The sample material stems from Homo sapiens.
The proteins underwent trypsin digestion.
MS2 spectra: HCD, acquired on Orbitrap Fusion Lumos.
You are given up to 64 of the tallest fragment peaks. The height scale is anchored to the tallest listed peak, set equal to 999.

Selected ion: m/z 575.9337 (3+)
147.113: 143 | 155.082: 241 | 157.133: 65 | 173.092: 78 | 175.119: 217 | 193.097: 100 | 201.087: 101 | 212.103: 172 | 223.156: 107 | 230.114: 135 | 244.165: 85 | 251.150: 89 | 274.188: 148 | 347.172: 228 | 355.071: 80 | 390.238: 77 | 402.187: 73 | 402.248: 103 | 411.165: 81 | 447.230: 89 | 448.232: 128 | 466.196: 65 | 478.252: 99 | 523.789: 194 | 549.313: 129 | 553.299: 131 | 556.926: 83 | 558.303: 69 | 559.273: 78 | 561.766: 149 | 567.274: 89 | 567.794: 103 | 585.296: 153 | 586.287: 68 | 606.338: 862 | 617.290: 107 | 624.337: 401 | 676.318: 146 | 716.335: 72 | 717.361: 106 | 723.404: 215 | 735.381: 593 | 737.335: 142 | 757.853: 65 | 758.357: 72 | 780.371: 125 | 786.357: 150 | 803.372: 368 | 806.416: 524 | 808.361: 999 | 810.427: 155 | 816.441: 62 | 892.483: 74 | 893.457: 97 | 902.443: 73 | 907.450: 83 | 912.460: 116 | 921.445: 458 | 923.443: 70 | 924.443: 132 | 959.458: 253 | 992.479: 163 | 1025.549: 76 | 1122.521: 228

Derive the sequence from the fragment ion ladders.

The precursor sits at m/z 575.9337 with charge 3+, so the neutral mass is 1724.779 Da.

From a start of water plus a proton (19.018), the y ions read from the C-terminal end:
y1 175.119: +156.101 = R
y2 274.188: +99.069 = V
y 448.232: +174.044 = a gap (residues unknown)
y 585.296: +137.064 = H
y 716.335: +131.039 = M
y 803.372: +87.037 = S
y 902.443: +99.071 = V
y 959.458: +57.015 = G
y 1122.521: +163.063 = Y
From: last y ion; to: whole peptide (MH+); difference: 603.27 = a gap (residues unknown)

b ladder from the N-terminus, baseline proton = 1.007:
b2 155.082: +154.075 = a gap that may be G + P (this step gives no order)
b3 212.103: +57.021 = G
b 923.443: +711.340 = a gap (residues unknown)

Between the cleavages of b 212.103 and y 1122.521, by the precursor mass: 392.17 = a gap (residues unknown)

Together the steps give [154.075 Da]G[392.17 Da]YGVSMH[174.044 Da]VR, with each open stretch written as its mass.

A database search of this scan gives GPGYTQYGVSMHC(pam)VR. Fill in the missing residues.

- GP: calculated 154.074, observed 154.075
- YTQ: calculated 392.170, observed 392.17
- C(pam): calculated 174.046, observed 174.044
Calculated mass 1724.776 Da; observed 1724.779 Da.

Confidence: 0.90
Fragment ions: b2 155.082 | y1 175.119 | b3 212.103 | y2 274.188 | y6²⁺ 402.187 | y3 448.232 | y14³⁺ 556.926 | y9²⁺ 561.766 | y4 585.296 | y10-NH3²⁺ 617.290 | y11²⁺ 676.318 | y5 716.335 | y12²⁺ 757.853 | y12²⁺ 13C 758.357 | y13²⁺ 786.357 | y6 803.372 | y7 902.443 | b9 923.443 | y8 959.458 | y9 1122.521